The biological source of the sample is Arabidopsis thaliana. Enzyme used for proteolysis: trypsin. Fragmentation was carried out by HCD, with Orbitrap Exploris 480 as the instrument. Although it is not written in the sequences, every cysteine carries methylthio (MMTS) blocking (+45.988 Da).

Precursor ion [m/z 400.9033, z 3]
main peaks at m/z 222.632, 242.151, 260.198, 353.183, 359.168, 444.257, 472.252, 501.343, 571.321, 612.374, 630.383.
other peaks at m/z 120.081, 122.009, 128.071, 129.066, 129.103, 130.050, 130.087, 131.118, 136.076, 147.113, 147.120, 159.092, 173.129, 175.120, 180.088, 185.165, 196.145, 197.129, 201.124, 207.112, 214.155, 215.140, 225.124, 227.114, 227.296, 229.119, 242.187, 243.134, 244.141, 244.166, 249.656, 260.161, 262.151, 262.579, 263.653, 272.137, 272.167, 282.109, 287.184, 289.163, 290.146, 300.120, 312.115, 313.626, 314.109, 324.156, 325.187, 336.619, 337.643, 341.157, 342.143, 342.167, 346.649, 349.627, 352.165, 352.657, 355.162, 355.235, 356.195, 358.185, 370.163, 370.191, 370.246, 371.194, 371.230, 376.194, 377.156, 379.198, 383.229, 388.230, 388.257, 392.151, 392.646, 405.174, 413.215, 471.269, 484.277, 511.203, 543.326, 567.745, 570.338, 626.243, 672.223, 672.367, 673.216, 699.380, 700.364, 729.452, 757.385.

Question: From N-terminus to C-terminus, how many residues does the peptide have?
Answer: 10 residues in total.

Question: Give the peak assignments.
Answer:
- 147.113: y1 +K
- 260.198: y2 +L
- 388.257: y3 +Q
- 501.343: y4 +L
- 630.383: y5 +E
- 729.452: y6 +V
- 244.141: b2 +SR
- 359.168: b3 +D
- 180.088: b3 2+
- 472.252: b4 +I
- 571.321: b5 +V
- 700.364: b6 +E
- 129.103: y1-H2O
- 130.087: y1-NH3
- 242.187: y2-H2O
- 370.246: y3-H2O
- 371.230: y3-NH3
- 612.374: y5-H2O
- 227.114: b2-NH3
- 341.157: b3-H2O
- 342.143: b3-NH3
- 444.257: a4
- 543.326: a5
- 672.367: a6
- 201.124: internal DI-CO
- 214.155: internal LQ-CO
- 215.140: internal EL-CO
- 225.124: internal EL-H2O
- 229.119: internal DI
- 242.151: internal LQ
- 243.134: internal EL
- 272.137: internal RD
- 353.183: internal ELQ-H2O
- 355.235: internal LQL
- 371.194: internal ELQ
- 484.277: internal ELQL

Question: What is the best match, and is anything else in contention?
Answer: SRDIVELQLK, 99%

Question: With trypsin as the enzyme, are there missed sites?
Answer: Count: 1. Location: after R2.

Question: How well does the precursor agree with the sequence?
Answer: The calculated m/z comes out at 400.9031, for an error of +0.6 ppm.